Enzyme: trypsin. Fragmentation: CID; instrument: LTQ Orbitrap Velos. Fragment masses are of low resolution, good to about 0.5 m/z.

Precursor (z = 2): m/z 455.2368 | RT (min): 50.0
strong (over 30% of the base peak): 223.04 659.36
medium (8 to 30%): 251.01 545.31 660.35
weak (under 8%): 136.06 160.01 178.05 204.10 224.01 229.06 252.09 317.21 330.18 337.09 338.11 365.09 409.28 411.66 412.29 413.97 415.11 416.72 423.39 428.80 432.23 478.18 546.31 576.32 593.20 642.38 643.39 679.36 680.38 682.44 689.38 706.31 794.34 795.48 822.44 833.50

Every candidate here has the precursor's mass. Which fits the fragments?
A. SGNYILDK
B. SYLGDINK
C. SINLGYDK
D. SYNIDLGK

It is D, SYNIDLGK.

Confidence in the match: very strong
Explained peaks: 204.10 is y2, 317.21 is y3, 432.23 is y4, 545.31 is y5, 659.36 is y6, 411.66 is y7²⁺, 251.01 is b2, 365.09 is b3, 478.18 is b4, 593.20 is b5, 706.31 is b6, 642.38 is y6-NH3, 223.04 is a2, 136.06 is Y immonium, 546.31 is y5 iso1, 643.39 is y6-NH3 iso1, 660.35 is y6 iso1